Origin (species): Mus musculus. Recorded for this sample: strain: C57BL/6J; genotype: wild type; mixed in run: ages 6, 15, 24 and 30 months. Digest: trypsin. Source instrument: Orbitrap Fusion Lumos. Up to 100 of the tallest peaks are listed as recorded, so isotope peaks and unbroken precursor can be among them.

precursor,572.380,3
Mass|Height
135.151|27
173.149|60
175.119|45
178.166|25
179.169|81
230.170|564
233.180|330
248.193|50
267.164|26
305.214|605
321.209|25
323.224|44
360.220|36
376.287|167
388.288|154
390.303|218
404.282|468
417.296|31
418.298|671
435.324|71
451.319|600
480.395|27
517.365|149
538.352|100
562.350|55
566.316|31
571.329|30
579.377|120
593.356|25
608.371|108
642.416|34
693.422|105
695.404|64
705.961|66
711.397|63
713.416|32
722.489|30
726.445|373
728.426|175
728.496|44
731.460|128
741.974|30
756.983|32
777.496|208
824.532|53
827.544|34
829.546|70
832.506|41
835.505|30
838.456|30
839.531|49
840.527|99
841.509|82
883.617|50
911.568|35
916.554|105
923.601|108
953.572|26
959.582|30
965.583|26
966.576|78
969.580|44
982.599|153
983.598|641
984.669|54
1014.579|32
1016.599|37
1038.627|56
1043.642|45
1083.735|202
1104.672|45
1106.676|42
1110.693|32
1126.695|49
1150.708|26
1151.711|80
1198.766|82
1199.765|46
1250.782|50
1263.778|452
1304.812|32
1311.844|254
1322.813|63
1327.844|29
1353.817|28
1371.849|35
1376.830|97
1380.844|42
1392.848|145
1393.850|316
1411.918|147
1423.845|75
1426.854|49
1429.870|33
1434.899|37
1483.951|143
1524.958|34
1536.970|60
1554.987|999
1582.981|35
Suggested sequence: [TMTpro]-VLDVTK[TMTpro]K[TMTpro], probability 0.98
Mods: a TMTpro tag on the N-terminus, a TMTpro tag on K6 and a TMTpro tag on K7; Chemical formula: C60[13C]21H142N12[15N]6O20; Bond coverage: 6 of 6; Organism: Mus musculus; Measured neutral mass: 1714.118 Da; Order not fixed by the main ion series: none
Peak annotations: 305.214: intact tag, 451.319: y1, 404.282: b1, 1311.844: y6, 1083.735: y4, 376.287: a1, 517.365: b2, 731.460: b4, 1198.766: y5, 984.669: y3, 883.617: y2, 1199.765: y5 isotope, 832.506: b5, 135.151: tag reporter